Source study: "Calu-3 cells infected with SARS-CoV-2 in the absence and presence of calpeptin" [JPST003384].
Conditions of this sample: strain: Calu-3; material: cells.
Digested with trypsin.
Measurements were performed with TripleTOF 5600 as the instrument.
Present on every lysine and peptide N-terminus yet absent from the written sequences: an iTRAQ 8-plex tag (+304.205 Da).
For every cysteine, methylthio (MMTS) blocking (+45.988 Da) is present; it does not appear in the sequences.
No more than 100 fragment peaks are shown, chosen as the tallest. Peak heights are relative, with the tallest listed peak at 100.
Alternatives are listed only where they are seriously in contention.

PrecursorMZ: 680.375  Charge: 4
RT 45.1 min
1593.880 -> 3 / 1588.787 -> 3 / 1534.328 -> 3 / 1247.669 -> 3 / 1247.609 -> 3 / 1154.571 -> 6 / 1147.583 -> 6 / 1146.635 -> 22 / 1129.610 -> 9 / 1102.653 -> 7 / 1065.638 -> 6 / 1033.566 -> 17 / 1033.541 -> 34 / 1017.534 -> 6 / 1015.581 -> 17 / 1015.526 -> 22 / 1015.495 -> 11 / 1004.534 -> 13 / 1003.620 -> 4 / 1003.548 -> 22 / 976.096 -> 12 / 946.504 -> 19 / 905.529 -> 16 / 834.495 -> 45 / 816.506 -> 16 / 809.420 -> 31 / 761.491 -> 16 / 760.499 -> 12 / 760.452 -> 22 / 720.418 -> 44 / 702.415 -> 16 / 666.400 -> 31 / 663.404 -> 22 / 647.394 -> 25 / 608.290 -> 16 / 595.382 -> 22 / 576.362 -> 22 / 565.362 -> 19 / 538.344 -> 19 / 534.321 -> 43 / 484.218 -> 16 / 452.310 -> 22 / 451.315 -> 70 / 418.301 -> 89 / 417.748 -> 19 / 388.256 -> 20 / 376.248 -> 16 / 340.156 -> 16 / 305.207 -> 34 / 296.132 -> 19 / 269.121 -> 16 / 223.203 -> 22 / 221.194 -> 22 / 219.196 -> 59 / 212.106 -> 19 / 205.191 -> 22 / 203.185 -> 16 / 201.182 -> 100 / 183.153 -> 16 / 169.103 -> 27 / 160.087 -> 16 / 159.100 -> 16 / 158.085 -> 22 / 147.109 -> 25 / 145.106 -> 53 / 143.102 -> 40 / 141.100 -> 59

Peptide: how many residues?
A total of 25 residues.

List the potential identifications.
1) ISASGPESLLGGPGGASAAPAAGSK - high

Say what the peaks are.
[(451.315, "y1"), (538.344, "y2"), (595.382, "y3"), (666.400, "y4"), (834.495, "y6"), (417.748, "y6^2+"), (905.529, "y7"), (418.301, "b1"), (576.362, "b3"), (663.404, "b4"), (720.418, "b5"), (946.504, "b7"), (1033.541, "b8"), (1146.635, "b9"), (702.415, "b5-H2O"), (1015.526, "b8-H2O"), (269.121, "int GGPG")]

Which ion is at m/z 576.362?
Ion b3 is the peak at m/z 576.362: the first 3 residues (ISA), charge 1+.